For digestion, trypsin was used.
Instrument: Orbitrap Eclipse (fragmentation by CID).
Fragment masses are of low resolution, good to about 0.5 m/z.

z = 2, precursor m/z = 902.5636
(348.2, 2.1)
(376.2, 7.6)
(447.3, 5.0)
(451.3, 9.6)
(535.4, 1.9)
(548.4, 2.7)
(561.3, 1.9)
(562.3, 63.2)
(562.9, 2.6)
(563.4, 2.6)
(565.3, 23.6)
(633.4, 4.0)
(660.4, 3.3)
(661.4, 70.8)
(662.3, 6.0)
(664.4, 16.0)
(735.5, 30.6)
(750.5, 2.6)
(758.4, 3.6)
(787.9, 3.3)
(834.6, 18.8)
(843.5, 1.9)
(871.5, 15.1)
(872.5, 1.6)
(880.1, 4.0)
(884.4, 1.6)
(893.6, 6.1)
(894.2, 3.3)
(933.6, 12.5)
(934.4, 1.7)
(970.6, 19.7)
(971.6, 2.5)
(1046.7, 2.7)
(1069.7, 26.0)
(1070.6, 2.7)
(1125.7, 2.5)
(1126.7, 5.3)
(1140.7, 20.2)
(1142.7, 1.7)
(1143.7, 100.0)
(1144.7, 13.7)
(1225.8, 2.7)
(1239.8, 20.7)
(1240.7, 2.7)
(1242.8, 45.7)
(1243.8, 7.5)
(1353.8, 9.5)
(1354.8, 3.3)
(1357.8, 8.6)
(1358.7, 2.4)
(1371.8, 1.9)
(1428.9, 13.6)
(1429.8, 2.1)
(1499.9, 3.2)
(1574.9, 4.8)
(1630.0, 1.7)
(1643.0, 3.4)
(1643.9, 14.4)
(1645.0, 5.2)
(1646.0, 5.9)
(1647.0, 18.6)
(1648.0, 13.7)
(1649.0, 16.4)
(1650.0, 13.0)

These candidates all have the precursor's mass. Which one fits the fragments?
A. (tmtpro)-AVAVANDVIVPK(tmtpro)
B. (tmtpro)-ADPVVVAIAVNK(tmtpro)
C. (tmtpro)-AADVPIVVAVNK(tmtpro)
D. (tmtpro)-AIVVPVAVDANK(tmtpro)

Chosen: C ((tmtpro)-AADVPIVVAVNK(tmtpro)).

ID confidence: 99%
Fragment annotation:
a_1: 348.2
b_1: 376.2
b_2: 447.3
y_1: 451.3
y_2-NH3: 548.4
b_3: 562.3
y_2: 565.3
a_4: 633.4
b_4: 661.4
b_4 isotope: 662.3
y_3: 664.4
y_4: 735.5
b_5: 758.4
y_5: 834.6
b_6: 871.5
b_6 isotope: 872.5
prec-H2O++: 893.6
y_6: 933.6
b_7: 970.6
b_7 isotope: 971.6
y_7: 1046.7
b_8: 1069.7
b_8 isotope: 1070.6
y_8-H2O: 1125.7
y_8-NH3: 1126.7
b_9: 1140.7
y_8: 1143.7
y_8 isotope: 1144.7
y_9-NH3: 1225.8
b_10: 1239.8
b_10 isotope: 1240.7
y_9: 1242.8
y_9 isotope: 1243.8
b_11: 1353.8
b_11 isotope: 1354.8
y_10: 1357.8
y_10 isotope: 1358.7
y_11: 1428.9
y_11 isotope: 1429.8